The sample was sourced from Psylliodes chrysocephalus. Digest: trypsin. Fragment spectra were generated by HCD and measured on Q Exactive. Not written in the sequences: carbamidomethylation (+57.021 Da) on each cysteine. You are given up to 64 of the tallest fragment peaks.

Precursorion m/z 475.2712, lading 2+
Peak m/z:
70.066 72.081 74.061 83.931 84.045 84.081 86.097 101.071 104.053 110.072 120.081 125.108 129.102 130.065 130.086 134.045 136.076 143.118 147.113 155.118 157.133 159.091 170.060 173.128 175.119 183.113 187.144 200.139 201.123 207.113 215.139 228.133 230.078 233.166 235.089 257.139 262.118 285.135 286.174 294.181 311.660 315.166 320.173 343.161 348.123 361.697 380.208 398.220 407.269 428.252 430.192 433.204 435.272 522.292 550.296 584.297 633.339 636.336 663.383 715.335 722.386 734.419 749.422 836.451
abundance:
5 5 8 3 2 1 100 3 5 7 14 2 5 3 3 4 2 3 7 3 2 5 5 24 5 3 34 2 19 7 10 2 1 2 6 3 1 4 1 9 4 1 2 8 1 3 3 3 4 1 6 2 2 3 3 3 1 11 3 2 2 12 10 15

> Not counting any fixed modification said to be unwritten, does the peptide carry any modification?
No, none.

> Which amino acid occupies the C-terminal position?
K, that is, lysine.

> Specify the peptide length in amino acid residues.
Number of residues: 8.

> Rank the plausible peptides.
  LSINDIFK	99%

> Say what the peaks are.
84.081	Imm-K-NH3
86.097	Imm-L/I
120.081	Imm-F
129.102	y1-H2O+
130.086	y1-NH3+
147.113	y1+
173.128	a2+
183.113	b2-H2O+
200.139	IN-CO internal
201.123	b2+
228.133	IN internal
230.078	ND internal
294.181	y2+
315.166	SIN internal
343.161	IND internal
407.269	y3+
428.252	b4+
430.192	SIND internal
522.292	y4+
636.336	y5+
749.422	y6+
836.451	y7+

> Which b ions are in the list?
b2 and b4.

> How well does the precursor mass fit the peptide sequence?
We calculate m/z 475.2713, so the error is -0.2 ppm.